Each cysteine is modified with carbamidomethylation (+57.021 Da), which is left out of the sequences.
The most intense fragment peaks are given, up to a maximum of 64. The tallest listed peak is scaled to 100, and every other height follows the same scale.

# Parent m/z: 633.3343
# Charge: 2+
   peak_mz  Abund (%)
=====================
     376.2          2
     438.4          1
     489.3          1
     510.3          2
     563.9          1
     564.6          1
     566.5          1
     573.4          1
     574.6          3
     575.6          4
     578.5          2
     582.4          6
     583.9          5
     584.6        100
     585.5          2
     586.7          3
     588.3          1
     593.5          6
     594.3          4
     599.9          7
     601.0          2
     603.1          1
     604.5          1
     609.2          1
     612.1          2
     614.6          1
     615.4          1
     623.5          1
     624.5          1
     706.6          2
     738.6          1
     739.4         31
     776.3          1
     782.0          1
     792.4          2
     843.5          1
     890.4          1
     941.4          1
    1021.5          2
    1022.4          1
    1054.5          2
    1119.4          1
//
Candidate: RVS(ph)IQLLGGDK
Match probability: 99%
Calculated mass: 1264.6541 Da; Intensity explained: 49%; Bond coverage: 0 of 10; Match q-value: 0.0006; Precursor neutral mass: 1264.654 Da
Identified fragments:
m/z 584.6: p-H3PO4^2
m/z 1021.5: b10-H3PO4
m/z 1022.4: b10-H3PO4 M+1

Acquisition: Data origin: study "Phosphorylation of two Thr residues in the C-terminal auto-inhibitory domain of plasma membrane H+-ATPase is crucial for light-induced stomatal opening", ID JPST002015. The sample analysed here came from Arabidopsis thaliana. The sample: material: guard cell protoplasts; extract: phosphopeptides (HAMMOC enrichment). The proteins underwent trypsin digestion. Analysis was carried out on LTQ Orbitrap. Low-resolution MS/MS; allow 0.5 m/z on fragment masses.